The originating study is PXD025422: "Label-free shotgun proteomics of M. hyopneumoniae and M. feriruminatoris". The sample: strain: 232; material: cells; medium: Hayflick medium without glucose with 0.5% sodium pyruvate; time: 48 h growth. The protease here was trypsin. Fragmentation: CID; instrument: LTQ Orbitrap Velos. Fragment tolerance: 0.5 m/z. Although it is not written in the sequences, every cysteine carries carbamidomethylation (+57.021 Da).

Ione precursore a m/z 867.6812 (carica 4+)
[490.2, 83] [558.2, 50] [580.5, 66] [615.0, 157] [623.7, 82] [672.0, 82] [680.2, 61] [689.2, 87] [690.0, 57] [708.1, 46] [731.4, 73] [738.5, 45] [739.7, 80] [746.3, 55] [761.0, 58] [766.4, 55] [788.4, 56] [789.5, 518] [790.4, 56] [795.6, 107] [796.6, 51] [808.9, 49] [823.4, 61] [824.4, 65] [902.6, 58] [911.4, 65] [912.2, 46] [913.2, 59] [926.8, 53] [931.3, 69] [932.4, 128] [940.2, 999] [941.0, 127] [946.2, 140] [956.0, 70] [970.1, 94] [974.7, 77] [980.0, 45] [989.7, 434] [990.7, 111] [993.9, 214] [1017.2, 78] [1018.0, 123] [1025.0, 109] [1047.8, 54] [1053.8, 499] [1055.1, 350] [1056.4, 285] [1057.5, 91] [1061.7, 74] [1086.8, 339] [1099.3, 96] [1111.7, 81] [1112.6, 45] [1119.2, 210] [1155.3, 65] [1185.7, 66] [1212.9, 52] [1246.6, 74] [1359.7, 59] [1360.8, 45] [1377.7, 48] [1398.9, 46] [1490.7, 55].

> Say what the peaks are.
490.2: y4 | 731.4: y6 +QL | 1056.4: y9 +PVE | 1185.7: y10 +E | 761.0: y13²⁺ +PTH | 789.5: y14²⁺ +G | 911.4: y16²⁺ +ED | 940.2: y17²⁺ +G | 989.7: y18²⁺ +V | 1055.1: y19²⁺ +M | 1111.7: y20²⁺ +L | 1155.3: y21²⁺ +S | 932.4: y25³⁺ | 970.1: y26³⁺ +I | 1053.8: y28³⁺ +SY | 1086.8: y29³⁺ +V | 1119.2: y30³⁺ +P | 580.5: b10²⁺ | 1246.6: b11 +S | 623.7: b11²⁺ | 1359.7: b12 +L | 1490.7: b13 +M | 795.6: b14²⁺ +V | 946.2: b17²⁺ +GED | 974.7: b18²⁺ +G | 993.9: b27³⁺ | 615.0: b11-H2O²⁺ | 1057.5: y9+i | 1360.8: b12+i

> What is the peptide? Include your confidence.
  LPVSYIFSHDSLMVGEDGPTHEPVEQLAMLR, very strong, 99%